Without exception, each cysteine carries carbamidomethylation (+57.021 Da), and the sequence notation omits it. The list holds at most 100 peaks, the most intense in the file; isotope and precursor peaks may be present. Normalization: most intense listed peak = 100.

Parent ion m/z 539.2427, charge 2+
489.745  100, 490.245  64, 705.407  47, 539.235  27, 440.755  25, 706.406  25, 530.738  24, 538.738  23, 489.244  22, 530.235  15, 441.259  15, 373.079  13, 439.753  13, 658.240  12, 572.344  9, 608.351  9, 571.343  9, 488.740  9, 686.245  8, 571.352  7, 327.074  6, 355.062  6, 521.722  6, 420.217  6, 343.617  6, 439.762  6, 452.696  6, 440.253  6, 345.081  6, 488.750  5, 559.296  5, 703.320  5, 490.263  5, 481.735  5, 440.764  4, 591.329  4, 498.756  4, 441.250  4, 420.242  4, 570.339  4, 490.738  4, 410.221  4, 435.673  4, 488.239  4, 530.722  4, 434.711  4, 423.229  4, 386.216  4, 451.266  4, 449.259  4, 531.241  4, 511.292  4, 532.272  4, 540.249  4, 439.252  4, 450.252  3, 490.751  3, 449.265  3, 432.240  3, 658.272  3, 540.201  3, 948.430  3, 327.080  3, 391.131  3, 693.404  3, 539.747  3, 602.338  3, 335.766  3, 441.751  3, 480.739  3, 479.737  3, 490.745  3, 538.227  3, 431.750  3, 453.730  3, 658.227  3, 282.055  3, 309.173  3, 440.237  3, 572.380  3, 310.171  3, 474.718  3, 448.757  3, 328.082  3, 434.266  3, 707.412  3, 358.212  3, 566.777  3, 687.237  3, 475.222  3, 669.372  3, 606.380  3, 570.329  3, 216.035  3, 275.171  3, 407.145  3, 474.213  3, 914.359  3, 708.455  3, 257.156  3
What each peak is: 275.171 (y2 +QK); 511.292 (y4 +HV); 608.351 (y5 +P); 705.407 (y6 +P); 948.430 (y7 +Y[Phospho]); 474.718 (y7^2); 373.079 (b2 +EY[Phospho]); 591.329 (y5-NH3); 355.062 (b2-H2O); 343.617 (b5-H2O^2); 914.359 (b7-NH3); 345.081 (a2); 530.235 (prec-H2O^2); 530.722 (prec-NH3^2); 559.296 (int PPHVQ); 475.222 (y7^2 13C); 706.406 (y6 13C); 707.412 (y6 13C2)
Putative peptide: EY[Phospho]PPHVQK, probability 99%
Modifications: phosphorylation on Y2
Cleavages seen: 5 of 7
Protein: Sentrin-specific protease 6 (SENP6, Q9GZR1)
Taxon: Homo sapiens
Neutral mass: 1076.471 Da

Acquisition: Sampled organism(s): Homo sapiens. The sample: strain: HEK293T; material: cell lysate; extract: TiO2 phosphopeptide enrichment. The digest was prepared with trypsin.